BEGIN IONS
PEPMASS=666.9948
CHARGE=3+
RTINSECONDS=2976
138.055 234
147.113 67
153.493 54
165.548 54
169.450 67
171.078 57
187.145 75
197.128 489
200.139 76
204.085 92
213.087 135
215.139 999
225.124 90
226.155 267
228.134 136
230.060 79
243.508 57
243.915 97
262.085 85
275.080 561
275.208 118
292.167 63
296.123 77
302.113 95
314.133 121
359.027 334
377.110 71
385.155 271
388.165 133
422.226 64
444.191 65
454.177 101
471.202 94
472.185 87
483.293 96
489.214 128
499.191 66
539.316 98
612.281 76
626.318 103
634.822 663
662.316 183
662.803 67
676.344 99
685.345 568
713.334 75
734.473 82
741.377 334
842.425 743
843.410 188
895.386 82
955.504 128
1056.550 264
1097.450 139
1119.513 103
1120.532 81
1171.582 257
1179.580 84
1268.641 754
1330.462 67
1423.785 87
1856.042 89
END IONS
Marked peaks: 147.113 = y1; 275.208 = y2; 539.316 = y4; 741.377 = y6; 842.425 = y7; 955.504 = y8; 1056.550 = y9; 1171.582 = y10; 1268.641 = y11; 634.822 = y11^2+; 685.345 = y12^2+; 676.344 = y12-H2O^2+; 225.124 = b2-H2O; 385.155 = b3-H2O; 499.191 = b4-H2O; 612.281 = b5-H2O; 713.334 = b6-H2O; 215.139 = a2; 200.139 = int. NL-CO; 213.087 = int. PD; 228.134 = int. NL; 275.080 = int. C(+57.02)N; 292.167 = int. YK; 296.123 = int. TPD-H2O; 314.133 = int. TPD; 388.165 = int. IC(+57.02)N; 489.214 = int. C(+57.02)NLT
Shortlist: {"EIC(+57.02)NLTPDTLTSDTYKK": "99%"}
Monoisotopic mass: 1997.9616 Da
Precursor error: +0.5 ppm
Backbone bonds with an ion: 10 of 16
Protein match: Calpain-2 catalytic subunit (CAPN2, P17655)
Position in protein: 339-355
Taxon: Homo sapiens
Precursor neutral mass: 1997.963 Da

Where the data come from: Sample species: Homo sapiens. Experimental condition: strain: HCA2-hTert; material: primary fibroblasts; genotype: wild type; treatment: heavy SILAC labeling (13C6 Arg, 13C6 Lys); time: 4 days of labeling; medium: SILAC MEM with 15% dialyzed FBS; setting: confluent quiescent culture; fraction: 8. Ions fragmented via HCD.